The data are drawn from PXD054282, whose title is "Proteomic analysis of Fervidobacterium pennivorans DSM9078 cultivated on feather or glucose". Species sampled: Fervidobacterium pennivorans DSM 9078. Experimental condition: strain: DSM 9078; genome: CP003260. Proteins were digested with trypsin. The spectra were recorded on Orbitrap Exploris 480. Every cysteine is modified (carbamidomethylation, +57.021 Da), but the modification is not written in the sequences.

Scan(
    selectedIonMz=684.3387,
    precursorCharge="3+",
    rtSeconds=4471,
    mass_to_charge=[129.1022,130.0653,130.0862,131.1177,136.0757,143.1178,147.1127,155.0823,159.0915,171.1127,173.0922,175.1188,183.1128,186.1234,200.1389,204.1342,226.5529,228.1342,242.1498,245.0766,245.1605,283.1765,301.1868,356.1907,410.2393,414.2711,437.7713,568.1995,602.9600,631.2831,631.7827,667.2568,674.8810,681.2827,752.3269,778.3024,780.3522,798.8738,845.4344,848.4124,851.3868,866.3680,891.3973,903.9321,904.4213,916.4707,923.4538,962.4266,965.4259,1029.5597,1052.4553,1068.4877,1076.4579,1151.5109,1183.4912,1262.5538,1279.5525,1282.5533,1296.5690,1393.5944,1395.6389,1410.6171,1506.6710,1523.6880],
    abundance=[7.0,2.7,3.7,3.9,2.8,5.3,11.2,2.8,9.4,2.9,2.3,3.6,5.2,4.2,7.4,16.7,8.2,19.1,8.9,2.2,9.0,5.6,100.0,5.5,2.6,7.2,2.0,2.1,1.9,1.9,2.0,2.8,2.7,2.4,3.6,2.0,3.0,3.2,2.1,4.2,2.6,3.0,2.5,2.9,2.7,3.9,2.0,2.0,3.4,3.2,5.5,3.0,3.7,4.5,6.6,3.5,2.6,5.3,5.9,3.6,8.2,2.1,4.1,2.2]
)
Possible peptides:
#1 GGLQVDEEGHLANWMIPGK: very strong
Mods: none; Chemical formula: C90H139N25O28S; Precursor mass error: +0.0 ppm; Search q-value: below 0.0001; Measured neutral mass: 2049.994 Da
Assigned peaks: y3 = 301.1868, b3 = 228.1342, y2 = 204.1342, y1 = 147.1127, imm W = 159.0915, internal LQ = 242.1498, a3 = 200.1389, y4 = 414.2711, y1-H2O = 129.1022, y3-H2O = 283.1765, b4 = 356.1907, internal GL-CO = 143.1178, y2-H2O = 186.1234, y15^2 = 848.4124, y8 = 916.4707, y1-NH3 = 130.0862, y14^2 = 798.8738, y9 = 1029.5597, internal GL = 171.1127, y16-NH3^2 = 903.9321, internal PG = 155.0823, internal DE = 245.0766, y7 = 845.4344